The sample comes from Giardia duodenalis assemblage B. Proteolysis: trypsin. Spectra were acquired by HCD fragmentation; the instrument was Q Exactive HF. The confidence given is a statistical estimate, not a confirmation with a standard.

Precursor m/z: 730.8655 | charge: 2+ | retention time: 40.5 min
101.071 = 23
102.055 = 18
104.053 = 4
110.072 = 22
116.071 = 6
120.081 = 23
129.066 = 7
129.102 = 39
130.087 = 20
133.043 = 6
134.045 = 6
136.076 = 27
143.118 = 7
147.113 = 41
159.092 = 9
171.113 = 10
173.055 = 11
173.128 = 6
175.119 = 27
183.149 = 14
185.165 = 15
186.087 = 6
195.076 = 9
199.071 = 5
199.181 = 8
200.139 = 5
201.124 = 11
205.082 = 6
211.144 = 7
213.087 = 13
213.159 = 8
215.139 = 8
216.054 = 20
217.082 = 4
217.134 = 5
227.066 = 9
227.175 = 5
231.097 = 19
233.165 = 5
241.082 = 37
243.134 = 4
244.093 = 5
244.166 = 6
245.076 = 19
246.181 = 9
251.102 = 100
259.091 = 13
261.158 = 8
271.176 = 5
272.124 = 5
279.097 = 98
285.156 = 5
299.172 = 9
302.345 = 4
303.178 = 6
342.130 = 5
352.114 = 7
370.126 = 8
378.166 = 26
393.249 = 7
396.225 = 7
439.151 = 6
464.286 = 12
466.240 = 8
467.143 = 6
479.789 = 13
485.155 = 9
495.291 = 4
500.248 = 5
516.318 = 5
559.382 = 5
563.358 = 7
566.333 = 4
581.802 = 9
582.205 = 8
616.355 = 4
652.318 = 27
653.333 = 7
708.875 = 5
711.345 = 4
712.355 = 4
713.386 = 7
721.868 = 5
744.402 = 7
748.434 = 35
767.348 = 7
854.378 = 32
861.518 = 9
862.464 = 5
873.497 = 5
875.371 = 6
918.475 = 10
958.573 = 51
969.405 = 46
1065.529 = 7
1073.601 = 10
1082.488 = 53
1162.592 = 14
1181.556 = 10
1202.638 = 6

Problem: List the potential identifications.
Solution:
- EEEDPLGQVAFVK - near certain, 99%

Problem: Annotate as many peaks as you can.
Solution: 958.573 y(9) | 147.113 y(1) | 129.102 y(1)-H2O | 241.082 b(2)-H2O | 748.434 y(7) | 101.071 imm. Q | 120.081 imm. F | 130.087 y(1)-NH3 | 231.097 a(2) | 102.055 a(1) | 479.789 y(9)++ | 259.091 b(2) | 464.286 y(4) | 1073.601 y(10) | 485.155 b(4)-H2O | 861.518 y(8) | 246.181 y(2) | 299.172 int LGQ | 370.126 b(3)-H2O | 582.205 b(5)-H2O | 393.249 y(3) | 563.358 y(5) | 396.225 int PLGQ | 1202.638 y(11) | 285.156 int GQV | 342.130 int EDP | 566.333 int PLGQVA | 495.291 int PLGQV
Another precursor seems to contribute: DYVLDSDWYQR, 2+, precursor 730.33. Ions: 175.119 y(1) | 279.097 b(2) | 303.178 y(2) | 378.166 b(3) | 466.240 y(3) | 652.318 y(4) | 767.348 y(5) | 854.378 y(6) | 969.405 y(7) | 1082.488 y(8) | 1181.556 y(9)